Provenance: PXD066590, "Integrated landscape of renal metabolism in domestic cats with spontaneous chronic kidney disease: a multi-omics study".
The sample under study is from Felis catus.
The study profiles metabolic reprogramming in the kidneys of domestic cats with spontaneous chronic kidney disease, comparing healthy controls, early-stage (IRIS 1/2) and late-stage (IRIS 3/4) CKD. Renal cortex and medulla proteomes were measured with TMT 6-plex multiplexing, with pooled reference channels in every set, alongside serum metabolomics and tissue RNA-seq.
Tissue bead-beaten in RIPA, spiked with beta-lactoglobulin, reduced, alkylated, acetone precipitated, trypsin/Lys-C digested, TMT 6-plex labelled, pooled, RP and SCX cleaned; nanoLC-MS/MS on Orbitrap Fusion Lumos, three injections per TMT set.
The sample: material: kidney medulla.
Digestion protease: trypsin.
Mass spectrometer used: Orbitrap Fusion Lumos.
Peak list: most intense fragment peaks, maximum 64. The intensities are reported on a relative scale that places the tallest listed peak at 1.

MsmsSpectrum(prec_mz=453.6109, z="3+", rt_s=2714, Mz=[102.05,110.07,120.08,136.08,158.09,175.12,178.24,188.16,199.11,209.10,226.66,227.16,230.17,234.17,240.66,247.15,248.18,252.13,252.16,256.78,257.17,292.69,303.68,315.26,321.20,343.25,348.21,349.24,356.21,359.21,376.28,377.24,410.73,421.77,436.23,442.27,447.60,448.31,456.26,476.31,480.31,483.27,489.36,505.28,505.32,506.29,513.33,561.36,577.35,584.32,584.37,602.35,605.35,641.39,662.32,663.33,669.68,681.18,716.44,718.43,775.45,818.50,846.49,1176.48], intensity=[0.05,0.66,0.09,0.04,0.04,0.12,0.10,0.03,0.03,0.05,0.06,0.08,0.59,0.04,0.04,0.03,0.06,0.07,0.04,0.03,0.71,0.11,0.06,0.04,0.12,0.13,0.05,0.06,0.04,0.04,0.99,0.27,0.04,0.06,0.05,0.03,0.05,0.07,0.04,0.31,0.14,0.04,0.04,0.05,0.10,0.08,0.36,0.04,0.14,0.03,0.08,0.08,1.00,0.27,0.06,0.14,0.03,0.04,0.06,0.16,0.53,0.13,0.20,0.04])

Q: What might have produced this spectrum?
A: [TMT6plex]-FVEIGAHK[TMT6plex]
P(correct): 99%

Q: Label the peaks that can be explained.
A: 605.35 b3; 376.28 y1; 257.17 y2²⁺; 110.07 imm(H); 230.17 intact tag; 775.45 b5; 513.33 y2; 476.31 b2; 377.24 b1; 641.39 y4; 846.49 b6; 718.43 b4; 577.35 a3; 818.50 a6; 321.20 y4²⁺; 292.69 y3²⁺; 120.08 imm(F); 584.37 y3; 448.31 a2; 349.24 a1; 102.05 imm(E); 209.10 internal AH; 447.60 p-H2O³⁺; 252.16 y5³⁺; 483.27 b7-H2O²⁺; 442.27 y6²⁺